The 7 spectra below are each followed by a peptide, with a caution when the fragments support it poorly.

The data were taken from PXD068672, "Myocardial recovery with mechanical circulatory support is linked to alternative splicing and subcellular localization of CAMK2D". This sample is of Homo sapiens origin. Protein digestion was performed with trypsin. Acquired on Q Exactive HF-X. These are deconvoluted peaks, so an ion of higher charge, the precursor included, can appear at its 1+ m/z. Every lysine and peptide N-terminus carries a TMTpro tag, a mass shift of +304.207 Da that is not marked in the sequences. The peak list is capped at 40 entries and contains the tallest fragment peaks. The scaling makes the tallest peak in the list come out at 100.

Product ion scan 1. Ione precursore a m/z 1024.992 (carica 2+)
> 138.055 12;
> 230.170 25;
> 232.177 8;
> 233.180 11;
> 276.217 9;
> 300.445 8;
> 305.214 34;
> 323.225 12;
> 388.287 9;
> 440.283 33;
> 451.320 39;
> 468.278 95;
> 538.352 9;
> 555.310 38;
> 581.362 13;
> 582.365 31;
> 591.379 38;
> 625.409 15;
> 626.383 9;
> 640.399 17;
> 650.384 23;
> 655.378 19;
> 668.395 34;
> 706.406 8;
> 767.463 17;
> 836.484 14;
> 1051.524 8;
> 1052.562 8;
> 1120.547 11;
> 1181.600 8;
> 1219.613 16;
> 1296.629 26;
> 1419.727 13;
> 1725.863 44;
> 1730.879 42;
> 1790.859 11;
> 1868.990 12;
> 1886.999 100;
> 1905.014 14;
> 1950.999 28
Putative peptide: YSIVS[Phospho]SEEDGM[Oxidation]K (75%); alternatively YSIVSS[Phospho]EEDGM[Oxidation]K (25%)
Protein: Inward rectifier potassium channel 2 (KCNJ2, P63252)
Fragment ions (top candidate): 451.32 (y(1)); 655.38 (y(3)); 468.28 (b(1)); 555.31 (b(2)); 668.40 (b(3)); 767.46 (b(4)); 591.38 (y(3)-CH4SO); 706.41 (y(4)-CH4SO); 1051.52 (y(7)-CH4SO); 650.38 (b(3)-H2O); 836.48 (b(5)-H3PO4); 1052.56 (b(7)-H3PO4); 1181.60 (b(8)-H3PO4); 1296.63 (b(9)-H3PO4); 440.28 (a(1)); 640.40 (a(3)); 305.21 (whole tag)

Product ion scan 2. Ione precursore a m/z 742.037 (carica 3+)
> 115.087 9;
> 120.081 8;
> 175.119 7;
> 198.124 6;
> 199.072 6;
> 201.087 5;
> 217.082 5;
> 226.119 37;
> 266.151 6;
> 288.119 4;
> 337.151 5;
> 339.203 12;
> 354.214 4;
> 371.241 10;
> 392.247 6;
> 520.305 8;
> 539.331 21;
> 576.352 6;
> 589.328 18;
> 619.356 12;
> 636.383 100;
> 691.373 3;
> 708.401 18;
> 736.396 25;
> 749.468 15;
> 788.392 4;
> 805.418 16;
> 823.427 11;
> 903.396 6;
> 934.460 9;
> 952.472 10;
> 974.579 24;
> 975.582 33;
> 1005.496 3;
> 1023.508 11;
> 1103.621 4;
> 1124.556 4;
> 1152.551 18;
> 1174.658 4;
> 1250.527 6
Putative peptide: SQS[Phospho]FSEAEPQLPPAPVR (95%)
Bond coverage: 10 of 16
Protein: Tensin-1 (TNS1, Q9HBL0)
Fragment ions: 175.12 (y(1)); 371.24 (y(3)); 539.33 (y(5)); 636.38 (y(6)); 749.47 (y(7)); 974.58 (y(9)); 1103.62 (y(10)); 1174.66 (y(11)); 392.25 (b(1)); 520.31 (b(2)); 1250.53 (b(8)); 354.21 (y(3)-NH3); 619.36 (y(6)-NH3); 589.33 (b(3)-H3PO4); 736.40 (b(4)-H3PO4); 823.43 (b(5)-H3PO4); 903.40 (b(5)-H2O); 952.47 (b(6)-H3PO4); 1023.51 (b(7)-H3PO4); 1152.55 (b(8)-H3PO4); 198.12 (int. PQ-CO); 199.07 (int. SE-H2O); 201.09 (int. EA); 217.08 (int. SE); 226.12 (int. PQ); 266.15 (int. PPA); 288.12 (int. SEA); 339.20 (int. PQL); 120.08 (imm(F))

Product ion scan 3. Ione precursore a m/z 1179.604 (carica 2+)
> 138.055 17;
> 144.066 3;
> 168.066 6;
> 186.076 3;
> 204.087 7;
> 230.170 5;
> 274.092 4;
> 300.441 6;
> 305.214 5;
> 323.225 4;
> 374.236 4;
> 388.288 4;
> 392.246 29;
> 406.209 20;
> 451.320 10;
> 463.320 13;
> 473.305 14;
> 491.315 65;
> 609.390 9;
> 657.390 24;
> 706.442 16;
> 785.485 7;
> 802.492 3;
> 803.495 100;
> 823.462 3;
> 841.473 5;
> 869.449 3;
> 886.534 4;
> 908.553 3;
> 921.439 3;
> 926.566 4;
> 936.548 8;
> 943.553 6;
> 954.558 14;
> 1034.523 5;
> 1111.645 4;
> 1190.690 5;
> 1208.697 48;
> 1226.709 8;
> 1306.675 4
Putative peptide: SVPS[Phospho]PSLPPAGT[Phospho]PPGTK (98%)
Bond coverage: 7 of 16
Protein: Nascent polypeptide-associated complex subunit alpha, muscle-specific form (NACA, E9PAV3)
Fragment ions: 451.32 (y(1)); 609.39 (y(3)); 706.44 (y(4)); 803.50 (y(5)); 1306.68 (y(10)); 392.25 (b(1)); 491.32 (b(2)); 785.49 (y(5)-H2O); 886.53 (y(6)-H3PO4); 943.55 (y(7)-H3PO4); 1111.65 (y(9)-H3PO4); 1208.70 (y(10)-H3PO4); 473.31 (b(2)-H2O); 657.39 (b(4)-H3PO4); 841.47 (b(6)-H3PO4); 921.44 (b(6)-H2O); 954.56 (b(7)-H3PO4); 1034.52 (b(7)-H2O); 463.32 (a(2)); 305.21 (whole tag)

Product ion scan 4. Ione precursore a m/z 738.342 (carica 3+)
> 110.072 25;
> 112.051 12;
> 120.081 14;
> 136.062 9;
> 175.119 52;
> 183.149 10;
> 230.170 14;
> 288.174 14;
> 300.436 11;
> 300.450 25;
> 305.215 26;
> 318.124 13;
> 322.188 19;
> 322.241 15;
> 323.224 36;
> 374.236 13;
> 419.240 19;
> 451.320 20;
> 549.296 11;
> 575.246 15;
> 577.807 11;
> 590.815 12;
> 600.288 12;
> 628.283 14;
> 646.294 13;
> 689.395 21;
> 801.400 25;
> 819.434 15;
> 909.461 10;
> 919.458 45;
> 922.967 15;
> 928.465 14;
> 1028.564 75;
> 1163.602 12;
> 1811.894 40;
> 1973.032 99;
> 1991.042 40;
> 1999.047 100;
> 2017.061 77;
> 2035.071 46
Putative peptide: S[Phospho]WSTATS[Phospho]PLGGERPFR (60%); alternatively SWS[Phospho]TATS[Phospho]PLGGERPFR (20%); alternatively SWST[Phospho]ATS[Phospho]PLGGERPFR (5%)
Protein: LIM and calponin homology domains-containing protein 1 (LIMCH1, Q9UPQ0)
Fragment ions (top candidate): 175.12 (y(1)); 322.19 (y(2)); 419.24 (y(3)); 288.17 (y(4)²⁺); 1028.56 (y(9)); 801.40 (y(7)-NH3); 549.30 (y(10)-H3PO4²⁺); 819.43 (b(5)-H3PO4); 120.08 (imm(F)); 305.22 (whole tag)

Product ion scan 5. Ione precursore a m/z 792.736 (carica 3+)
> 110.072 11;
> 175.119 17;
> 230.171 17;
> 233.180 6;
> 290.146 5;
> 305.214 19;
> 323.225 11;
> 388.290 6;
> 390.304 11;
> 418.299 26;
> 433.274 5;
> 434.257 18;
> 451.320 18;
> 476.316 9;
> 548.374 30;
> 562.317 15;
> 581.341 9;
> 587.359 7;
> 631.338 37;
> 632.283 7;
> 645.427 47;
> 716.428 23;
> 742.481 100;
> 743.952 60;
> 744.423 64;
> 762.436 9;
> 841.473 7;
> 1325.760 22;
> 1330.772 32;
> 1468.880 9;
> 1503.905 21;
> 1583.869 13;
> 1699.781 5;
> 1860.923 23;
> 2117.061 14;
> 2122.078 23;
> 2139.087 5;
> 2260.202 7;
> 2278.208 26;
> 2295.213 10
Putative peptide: IPEES[Phospho]SDKSPETVNR (25%); alternatively IPEESS[Phospho]DKSPETVNR (20%); alternatively IPEESSDKS[Phospho]PETVNR (10%); alternatively IPEESSDKSPET[Phospho]VNR (5%)
Fragment ions (top candidate): 175.12 (y(1)); 418.30 (b(1)); 1860.92 (y(14)-H3PO4); 390.30 (a(1)); 305.21 (whole tag)

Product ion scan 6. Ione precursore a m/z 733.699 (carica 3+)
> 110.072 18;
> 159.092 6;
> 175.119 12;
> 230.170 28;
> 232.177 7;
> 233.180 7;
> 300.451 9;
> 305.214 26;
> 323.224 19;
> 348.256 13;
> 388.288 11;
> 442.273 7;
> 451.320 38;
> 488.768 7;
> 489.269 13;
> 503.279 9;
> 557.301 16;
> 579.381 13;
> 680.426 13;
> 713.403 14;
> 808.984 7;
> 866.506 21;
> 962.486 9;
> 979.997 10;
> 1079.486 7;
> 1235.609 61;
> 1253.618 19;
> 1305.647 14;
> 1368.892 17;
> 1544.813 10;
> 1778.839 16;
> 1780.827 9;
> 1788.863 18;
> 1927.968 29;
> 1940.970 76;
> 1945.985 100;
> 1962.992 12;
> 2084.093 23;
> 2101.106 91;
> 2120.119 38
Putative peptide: HDRPPS[Phospho]SGDWTQK (95%)
Bond coverage: 7 of 12
Protein: Katanin-interacting protein (KATNIP, O60303)
Fragment ions: 451.32 (y(1)); 579.38 (y(2)); 680.43 (y(3)); 866.51 (y(4)); 442.27 (b(1)); 557.30 (b(2)); 713.40 (b(3)); 1544.81 (y(11)-H3PO4); 488.77 (b(6)-H3PO4²⁺); 1235.61 (b(9)-H3PO4); 110.07 (imm(H)); 159.09 (imm(W)); 305.21 (whole tag)

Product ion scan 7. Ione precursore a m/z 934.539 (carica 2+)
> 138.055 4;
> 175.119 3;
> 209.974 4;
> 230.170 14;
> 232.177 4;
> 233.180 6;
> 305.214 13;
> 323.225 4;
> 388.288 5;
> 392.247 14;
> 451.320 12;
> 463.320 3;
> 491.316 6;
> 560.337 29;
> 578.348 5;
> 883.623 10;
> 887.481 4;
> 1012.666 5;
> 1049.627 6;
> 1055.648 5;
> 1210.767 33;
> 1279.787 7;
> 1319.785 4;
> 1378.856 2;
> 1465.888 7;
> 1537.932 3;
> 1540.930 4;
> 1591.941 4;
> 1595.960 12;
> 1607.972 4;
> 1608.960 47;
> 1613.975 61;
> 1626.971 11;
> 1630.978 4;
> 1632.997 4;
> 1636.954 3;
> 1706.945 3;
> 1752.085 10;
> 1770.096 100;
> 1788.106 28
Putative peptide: SVS[Phospho]PTEKK (95%)
Bond coverage: 6 of 7
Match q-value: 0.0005
Protein: Cardiomyopathy-associated protein 5 (CMYA5, Q8N3K9)
Fragment ions: 451.32 (y(1)); 883.62 (y(2)); 1012.67 (y(3)); 1210.77 (y(5)); 392.25 (b(1)); 491.32 (b(2)); 1279.79 (y(6)-H3PO4); 1378.86 (y(7)-H3PO4); 560.34 (b(3)-H3PO4); 887.48 (b(6)-H3PO4); 1319.79 (b(7)-H3PO4); 463.32 (a(2)); 305.21 (whole tag)